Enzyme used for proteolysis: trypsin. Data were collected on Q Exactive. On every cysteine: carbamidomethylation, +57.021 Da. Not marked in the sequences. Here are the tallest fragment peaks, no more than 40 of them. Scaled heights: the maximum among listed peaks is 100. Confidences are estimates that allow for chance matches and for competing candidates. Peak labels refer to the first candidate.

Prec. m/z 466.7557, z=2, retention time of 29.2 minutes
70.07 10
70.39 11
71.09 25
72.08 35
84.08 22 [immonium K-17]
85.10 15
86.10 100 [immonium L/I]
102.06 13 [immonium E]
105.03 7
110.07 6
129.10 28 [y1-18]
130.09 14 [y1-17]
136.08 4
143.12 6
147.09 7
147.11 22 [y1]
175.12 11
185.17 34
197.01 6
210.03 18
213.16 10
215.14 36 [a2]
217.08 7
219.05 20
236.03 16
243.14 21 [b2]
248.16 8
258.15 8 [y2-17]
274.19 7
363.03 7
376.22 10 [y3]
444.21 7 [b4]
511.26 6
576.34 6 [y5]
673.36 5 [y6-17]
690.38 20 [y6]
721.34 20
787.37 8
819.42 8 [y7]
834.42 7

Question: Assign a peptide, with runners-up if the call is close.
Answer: LENSLTQK, very strong, 99%

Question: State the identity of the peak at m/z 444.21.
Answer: The peak at m/z 444.21 comes from b4, that is, the first 4 residues (LENS), charge 1+.

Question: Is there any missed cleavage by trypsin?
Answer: It has none.